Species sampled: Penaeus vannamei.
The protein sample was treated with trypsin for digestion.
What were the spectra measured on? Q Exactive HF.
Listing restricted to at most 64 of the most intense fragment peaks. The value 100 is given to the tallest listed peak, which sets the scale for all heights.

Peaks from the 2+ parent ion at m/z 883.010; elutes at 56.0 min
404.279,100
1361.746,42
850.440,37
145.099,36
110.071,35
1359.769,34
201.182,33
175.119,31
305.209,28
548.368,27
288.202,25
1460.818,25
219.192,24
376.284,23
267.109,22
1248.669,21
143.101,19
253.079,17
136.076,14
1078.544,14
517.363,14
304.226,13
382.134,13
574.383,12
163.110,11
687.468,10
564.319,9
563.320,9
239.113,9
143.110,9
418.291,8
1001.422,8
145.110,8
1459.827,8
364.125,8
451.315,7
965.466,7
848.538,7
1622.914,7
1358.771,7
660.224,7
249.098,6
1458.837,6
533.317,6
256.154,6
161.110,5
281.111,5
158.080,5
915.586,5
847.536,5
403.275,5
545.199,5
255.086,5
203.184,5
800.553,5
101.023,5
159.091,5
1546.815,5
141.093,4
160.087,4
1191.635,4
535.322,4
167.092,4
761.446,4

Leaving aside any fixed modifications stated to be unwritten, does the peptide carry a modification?
Yep: an iTRAQ 8-plex tag on the N-terminus.

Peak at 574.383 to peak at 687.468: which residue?
The separation is 113.085, consistent with leucine or isoleucine (L/I) at residue mass 113.084.

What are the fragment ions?
| m/z | ion |
|---|---|
| 175.119 | y1 +R |
| 288.202 | y2 +I |
| 564.319 | y4 +FE |
| 850.440 | y7 +TNA |
| 965.466 | y8 +D |
| 1078.544 | y9 +I |
| 1191.635 | y10 +I |
| 1248.669 | y11 +G |
| 1361.746 | y12 +L |
| 404.279 | b1 +[iTRAQ8plex]-V |
| 517.363 | b2 +L |
| 574.383 | b3 +G |
| 687.468 | b4 +I |
| 800.553 | b5 +I |
| 915.586 | b6 +D |
| 376.284 | a1 |

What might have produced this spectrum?
[iTRAQ8plex]-VLGIIDTNAFEIR, probability 0.99

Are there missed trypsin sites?
None were missed.

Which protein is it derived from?
MYND-type domain-containing protein (C7M84_007107, A0A3R7PK09), residues 249 to 261.

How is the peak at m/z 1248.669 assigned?
The ion y11 gives the peak at m/z 1248.669; it corresponds to the last 11 residues (GIIDTNAFEIR), charge 1+.